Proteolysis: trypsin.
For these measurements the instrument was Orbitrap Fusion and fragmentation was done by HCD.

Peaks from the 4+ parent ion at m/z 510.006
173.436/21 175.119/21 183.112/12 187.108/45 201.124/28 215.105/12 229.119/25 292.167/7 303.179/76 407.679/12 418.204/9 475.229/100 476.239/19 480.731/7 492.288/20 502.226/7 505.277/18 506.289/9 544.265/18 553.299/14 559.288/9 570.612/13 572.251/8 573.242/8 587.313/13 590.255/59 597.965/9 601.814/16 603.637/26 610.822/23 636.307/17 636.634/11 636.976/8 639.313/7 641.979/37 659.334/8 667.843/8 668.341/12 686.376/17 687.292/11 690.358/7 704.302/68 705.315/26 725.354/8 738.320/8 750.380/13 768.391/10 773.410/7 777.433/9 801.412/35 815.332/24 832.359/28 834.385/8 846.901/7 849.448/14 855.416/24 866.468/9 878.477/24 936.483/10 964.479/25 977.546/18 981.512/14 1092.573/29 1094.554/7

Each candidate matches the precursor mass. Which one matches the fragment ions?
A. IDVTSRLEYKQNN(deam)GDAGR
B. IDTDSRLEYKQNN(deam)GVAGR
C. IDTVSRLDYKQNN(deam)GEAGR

(A)

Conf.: 98%
Annotation: 175.119 [y(1)], 187.108 [internal DV-CO], 201.124 [a(2)], 215.105 [internal DV], 229.119 [b(2)], 292.167 [internal YK], 303.179 [y(3)], 407.679 [y(8)-H2O^2+], 418.204 [y(4)], 475.229 [y(5)], 480.731 [y(9)^2+], 570.612 [y(15)^3+], 572.251 [y(6)-H2O], 590.255 [y(6)], 603.637 [y(16)^3+], 641.979 [y(17)^3+], 704.302 [y(7)], 801.412 [b(14)-H2O^2+], 815.332 [y(8)-NH3], 832.359 [y(8)], 846.901 [y(15)-NH3^2+], 855.416 [y(15)^2+]